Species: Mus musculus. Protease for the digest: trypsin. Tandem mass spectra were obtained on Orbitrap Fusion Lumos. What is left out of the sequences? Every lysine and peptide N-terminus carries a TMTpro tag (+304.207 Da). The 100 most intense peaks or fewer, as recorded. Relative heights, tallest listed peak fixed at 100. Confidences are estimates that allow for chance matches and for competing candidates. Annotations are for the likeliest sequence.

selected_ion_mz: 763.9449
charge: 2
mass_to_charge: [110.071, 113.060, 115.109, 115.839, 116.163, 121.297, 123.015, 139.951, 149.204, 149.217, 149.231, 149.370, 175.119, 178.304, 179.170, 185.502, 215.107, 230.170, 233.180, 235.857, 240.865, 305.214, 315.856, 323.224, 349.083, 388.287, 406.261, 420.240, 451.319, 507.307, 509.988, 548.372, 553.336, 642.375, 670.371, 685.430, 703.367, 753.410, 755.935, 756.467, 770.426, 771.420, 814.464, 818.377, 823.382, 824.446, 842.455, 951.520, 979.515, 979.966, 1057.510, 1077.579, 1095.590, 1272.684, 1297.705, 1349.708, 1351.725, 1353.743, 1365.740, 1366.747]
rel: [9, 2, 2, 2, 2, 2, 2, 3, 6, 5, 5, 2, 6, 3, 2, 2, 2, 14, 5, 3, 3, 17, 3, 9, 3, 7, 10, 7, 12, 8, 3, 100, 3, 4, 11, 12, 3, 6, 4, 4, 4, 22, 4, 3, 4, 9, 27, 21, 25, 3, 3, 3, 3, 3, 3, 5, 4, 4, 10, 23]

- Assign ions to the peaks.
  451.319 y1; 548.372 y2; 685.430 y3; 756.467 y4; 406.261 b1; 507.307 b2; 670.371 b3; 771.420 b4; 842.455 b5; 979.515 b6; 753.410 b4-H2O; 824.446 b5-H2O; 642.375 a3; 814.464 a5; 951.520 a6; 110.071 imm. H; 305.214 intact tag

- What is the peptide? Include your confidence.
  * TTYTAHPK	99%